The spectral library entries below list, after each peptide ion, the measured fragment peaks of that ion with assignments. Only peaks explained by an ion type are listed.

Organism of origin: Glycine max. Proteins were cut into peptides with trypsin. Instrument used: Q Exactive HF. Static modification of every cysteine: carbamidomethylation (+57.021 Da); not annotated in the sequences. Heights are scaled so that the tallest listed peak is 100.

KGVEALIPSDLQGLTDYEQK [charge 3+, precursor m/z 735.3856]
157.096	7	internal-GV
169.096	8	b2-NH3
171.112	4	internal-GL
185.092	9	internal-PS
201.086	3	internal-EA
201.123	39	internal-VE-CO
215.138	9	internal-LT
217.082	4	internal-TD
229.118	11	internal-VE
242.149	8	internal-LQ
257.159	12	y2-H2O
258.144	22	y2-NH3
275.171	19	y2
282.108	23	internal-PSD-H2O
293.113	6	internal-YE
300.119	49	internal-PSD
357.177	4	internal-DLQ
386.203	17	y3-H2O
404.215	4	y3
408.140	7	internal-DYE
485.272	10	b5
541.261	15	y9(2+)
550.250	3	y4-NH3
567.277	22	y4
570.359	7	a6
580.345	4	b6-H2O
598.356	38	b6
682.309	20	y5
683.446	14	a7
711.439	100	b7
783.350	37	y6
895.522	4	b9
896.439	8	y7
936.431	4	y8-NH3
953.450	56	y8
1010.549	43	b10
1063.514	3	y9-H2O
1064.492	14	y9-NH3
1081.523	10	y9
1123.636	11	b11
Reliability: almost certain

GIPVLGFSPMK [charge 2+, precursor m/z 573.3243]
84.081	29	Imm-K-NH3
86.097	100	Imm-L/I
104.053	4	Imm-M
120.081	24	Imm-F
129.102	26	y1-H2O
130.086	15	y1-NH3
143.118	30	a2
147.113	25	y1
171.113	7	b2
268.167	2	b3
278.153	2	y2
310.212	5	internal-IPV
367.234	3	b4
375.206	21	y3
462.239	9	y4
488.266	2	y9(2+)
609.303	2	y5
648.313	1	y6-H2O
666.326	15	y6
779.411	34	y7
878.476	6	y8
Reliability: almost certain

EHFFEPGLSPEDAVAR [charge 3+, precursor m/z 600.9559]
143.118	6	internal-GL-CO
155.082	7	internal-PG
157.097	9	internal-SP-CO
158.092	3	y1-NH3
171.112	3	internal-GL
173.128	5	internal-LS-CO
175.119	19	y1
185.092	6	internal-SP
199.107	19	internal-EP-CO
201.123	8	internal-LS
209.092	2	internal-EP-H2O
227.102	13	internal-EP
229.129	5	y2-NH3
239.113	1	a2
240.134	4	internal-GLS-H2O
246.155	9	y2
249.098	28	b2-H2O
249.123	14	internal-FE-CO
258.145	8	internal-GLS
267.109	42	b2
267.148	7	internal-FF-CO
268.164	4	internal-PGL
277.118	17	internal-FE
285.134	4	internal-HF
295.144	5	internal-FF
314.134	2	internal-SPE
342.128	8	internal-PED
345.225	8	y3
355.197	10	internal-PGLS
370.188	3	y7-H2O(2+)
379.195	45	y7(2+)
396.165	16	b3-H2O
413.166	9	internal-PEDA
414.176	42	b3
416.261	42	y4
422.711	5	y8(2+)
424.187	5	internal-FFE
429.161	1	internal-SPED
512.231	3	internal-PEDAV
514.266	2	y5-NH3
531.288	52	y5
533.252	2	a4
543.229	9	b4-H2O
547.289	3	y11-H2O(2+)
561.245	16	b4
642.319	8	y6-H2O
660.329	45	y6
662.296	6	a5
672.274	17	b5-H2O
690.287	37	b5
757.383	100	y7
826.351	7	b7-H2O
929.448	4	a8
957.452	9	b8
1014.518	4	y10
Reliability: almost certain

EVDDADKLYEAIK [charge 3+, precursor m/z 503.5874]
129.102	100	y1-H2O
130.086	53	y1-NH3
136.076	57	Imm-Y
147.113	72	y1
201.123	49	a2
211.107	27	b2-H2O
229.118	4	b2
242.187	3	y2-H2O
260.197	18	y2
302.097	10	internal-DDA
315.167	3	internal-ADK
326.134	6	b3-H2O
331.234	19	y3
364.149	17	internal-YEA
417.126	5	internal-DDAD
428.250	4	internal-ADKL
441.159	9	b4-H2O
442.265	4	y4-H2O
460.276	14	y4
477.234	11	internal-LYEA
623.340	27	y5
718.411	4	y6-H2O
736.421	19	y6
864.513	6	y7
Reliability: almost certain